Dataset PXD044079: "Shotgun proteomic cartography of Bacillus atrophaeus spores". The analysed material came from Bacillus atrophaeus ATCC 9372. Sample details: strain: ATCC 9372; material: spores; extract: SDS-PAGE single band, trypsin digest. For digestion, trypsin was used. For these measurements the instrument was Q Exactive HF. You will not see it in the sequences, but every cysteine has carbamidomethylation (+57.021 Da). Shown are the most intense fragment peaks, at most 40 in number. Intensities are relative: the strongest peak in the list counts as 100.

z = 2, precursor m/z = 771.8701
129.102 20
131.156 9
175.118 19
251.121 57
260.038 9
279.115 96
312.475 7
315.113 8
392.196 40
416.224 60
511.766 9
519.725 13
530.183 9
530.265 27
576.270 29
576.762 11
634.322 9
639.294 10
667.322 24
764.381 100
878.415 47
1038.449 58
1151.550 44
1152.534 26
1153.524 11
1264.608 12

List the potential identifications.
* MFILCNPHNPSGR (0.99)

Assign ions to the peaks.
mz,ion
175.118,y1+
416.224,y4+
530.265,y5+
667.322,y6+
764.381,y7+
878.415,y8+
1038.449,y9+
519.725,y9++
1151.550,y10+
576.270,y10++
1264.608,y11+
279.115,b2+
392.196,b3+
251.121,a2+